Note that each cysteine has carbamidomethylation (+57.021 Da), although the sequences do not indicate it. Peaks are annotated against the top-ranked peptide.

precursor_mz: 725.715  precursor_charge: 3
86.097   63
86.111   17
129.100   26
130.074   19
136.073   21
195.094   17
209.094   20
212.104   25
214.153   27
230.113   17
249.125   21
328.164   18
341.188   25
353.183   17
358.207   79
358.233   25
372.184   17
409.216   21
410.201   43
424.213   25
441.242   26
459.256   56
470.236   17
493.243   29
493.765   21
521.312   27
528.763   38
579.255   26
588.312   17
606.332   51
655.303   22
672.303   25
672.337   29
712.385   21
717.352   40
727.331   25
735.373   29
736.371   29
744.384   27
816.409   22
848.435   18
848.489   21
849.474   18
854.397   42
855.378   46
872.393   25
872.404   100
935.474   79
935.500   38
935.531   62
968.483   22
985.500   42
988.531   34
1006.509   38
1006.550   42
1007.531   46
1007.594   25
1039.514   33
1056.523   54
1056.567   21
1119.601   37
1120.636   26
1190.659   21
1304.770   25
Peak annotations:
86.097 Imm-L/I
212.104 int(PN)
214.153 a2
249.125 int(FT)
341.188 y3-NH3
353.183 b3-NH3
358.207 y3
409.216 b4-H2O
410.201 b4-NH3
441.242 y4-H2O
459.256 y4
588.312 y5-H2O
606.332 y5
672.303 b6
717.352 y6-H2O
735.373 y6
848.435 y7
854.397 b8-H2O
855.378 b8-NH3
872.393 b8
935.474 y8
1006.509 y9
1056.523 b10
1119.601 y10
1190.659 y11
Plausible peptides:
1. QIQGMNAELAIASLEFTPNK (prob. 99%)
PTMs: none
Calculated mass: 2174.1042 Da
Matched intensity: 45%
Species: Helicobacter pylori
Residues whose order the peaks leave open: Q1-N6, A7-E8, P18-K20

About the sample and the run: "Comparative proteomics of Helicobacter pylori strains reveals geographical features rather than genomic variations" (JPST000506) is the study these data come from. Sample conditions: organism: Helicobacter pylori. Protease for the digest: trypsin.